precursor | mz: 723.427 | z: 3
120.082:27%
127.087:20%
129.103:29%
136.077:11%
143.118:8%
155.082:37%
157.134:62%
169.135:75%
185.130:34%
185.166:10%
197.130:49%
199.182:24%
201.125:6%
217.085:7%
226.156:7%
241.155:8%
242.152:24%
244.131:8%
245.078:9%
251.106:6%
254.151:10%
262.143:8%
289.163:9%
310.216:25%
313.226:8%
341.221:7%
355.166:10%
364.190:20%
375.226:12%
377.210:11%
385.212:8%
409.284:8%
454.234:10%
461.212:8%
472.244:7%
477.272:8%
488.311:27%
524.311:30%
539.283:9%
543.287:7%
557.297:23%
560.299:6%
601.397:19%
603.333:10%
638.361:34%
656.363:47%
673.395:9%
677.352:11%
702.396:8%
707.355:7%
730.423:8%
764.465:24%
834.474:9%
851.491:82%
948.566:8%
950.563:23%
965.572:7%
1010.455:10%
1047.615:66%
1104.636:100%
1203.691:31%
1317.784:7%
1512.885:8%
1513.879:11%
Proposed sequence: ALGVDTVPVLVGPVSYLLLS(fo)K, highly likely
Modified residues: formylation on S20 | Chemical formula: C102H170N22O29 | Monoisotopic mass: 2167.2504 Da | Matched intensity: 79% | Bond coverage: 15 of 20 | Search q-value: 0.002
Peak labels:
120.082:27% = ?
127.087:20% = internal GP-CO
129.103:29% = y1-H2O+
136.077:11% = Y immonium
143.118:8% = ?
155.082:37% = internal GP
157.134:62% = a2+
169.135:75% = internal VP-CO
185.130:34% = b2+
185.166:10% = ?
197.130:49% = internal VP
199.182:24% = ?
201.125:6% = internal TV
217.085:7% = internal DT
226.156:7% = ?
241.155:8% = ?
242.152:24% = b3+
244.131:8% = y2-H2O+
245.078:9% = ?
251.106:6% = internal SY
254.151:10% = internal VGP
262.143:8% = y2+
289.163:9% = ?
310.216:25% = internal PVL
313.226:8% = a4+
341.221:7% = b4+
355.166:10% = ?
364.190:20% = internal SYL
375.226:12% = y3+
377.210:11% = ?
385.212:8% = internal LGVD
409.284:8% = internal VPVL
454.234:10% = ?
461.212:8% = ?
472.244:7% = ?
477.272:8% = internal SYLL
488.311:27% = y4+
524.311:30% = y9++
539.283:9% = b6-H2O+
543.287:7% = ?
557.297:23% = b6+
560.299:6% = ?
601.397:19% = y5+
603.333:10% = ?
638.361:34% = b7-H2O+
656.363:47% = b7+
673.395:9% = internal PVSYLL
677.352:11% = ?
702.396:8% = ?
707.355:7% = ?
730.423:8% = ?
764.465:24% = y6+
834.474:9% = b9-H2O+
851.491:82% = y7+
948.566:8% = ?
950.563:23% = y8+
965.572:7% = b10+
1010.455:10% = ?
1047.615:66% = y9+
1104.636:100% = y10+
1203.691:31% = ?
1317.784:7% = b14+
1512.885:8% = ?
1513.879:11% = ?

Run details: The sample under study is from Arabidopsis thaliana. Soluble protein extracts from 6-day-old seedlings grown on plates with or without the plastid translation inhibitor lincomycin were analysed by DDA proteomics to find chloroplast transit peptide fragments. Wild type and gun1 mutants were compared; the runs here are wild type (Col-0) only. Experimental condition: strain: Col-0; genotype: wild type; material: seedlings (cotyledons); treatment: lincomycin; time: 6 days after sowing; extract: soluble protein fraction. Protease: trypsin. Mass spectrometer used: Q Exactive.